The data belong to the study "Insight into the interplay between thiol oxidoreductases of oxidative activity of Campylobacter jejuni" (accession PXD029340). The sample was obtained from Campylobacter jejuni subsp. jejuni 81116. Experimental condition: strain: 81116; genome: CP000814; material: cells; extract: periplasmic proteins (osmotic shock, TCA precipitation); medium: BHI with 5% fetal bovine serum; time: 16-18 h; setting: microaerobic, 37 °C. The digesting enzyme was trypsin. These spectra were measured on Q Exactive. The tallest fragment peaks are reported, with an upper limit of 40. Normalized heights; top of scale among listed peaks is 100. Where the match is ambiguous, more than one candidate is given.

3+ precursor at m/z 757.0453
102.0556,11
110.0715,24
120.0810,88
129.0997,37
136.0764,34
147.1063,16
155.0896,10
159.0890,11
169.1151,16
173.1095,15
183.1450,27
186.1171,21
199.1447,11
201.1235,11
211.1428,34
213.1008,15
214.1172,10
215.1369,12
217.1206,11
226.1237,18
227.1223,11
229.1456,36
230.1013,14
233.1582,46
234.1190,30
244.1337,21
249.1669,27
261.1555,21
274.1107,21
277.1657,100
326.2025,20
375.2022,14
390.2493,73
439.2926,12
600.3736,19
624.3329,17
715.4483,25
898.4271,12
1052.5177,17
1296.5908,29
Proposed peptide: IFNVTGDLIDEGEEISFDKK
How sure: fairly high, 90%
Modified residues: none
Molecular formula: C101H157N23O36
Calculated mass: 2268.1162 Da
Error: -0.9 ppm
Matched intensity: 21%
Cleavages seen: 6 of 19
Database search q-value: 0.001
From protein: ATP synthase subunit beta (atpD, A8FJR2)
Taxon: Campylobacter jejuni
Order not fixed by the main ion series: I1-F2, T5-I9, D10-E11, G12-I15, S16-K20
Peaks accounted for:
immonium E: 102.06
immonium F: 120.08
b2: 261.16
b3: 375.20
y5: 624.33
y16++: 898.43
y9: 1052.52
y11: 1296.59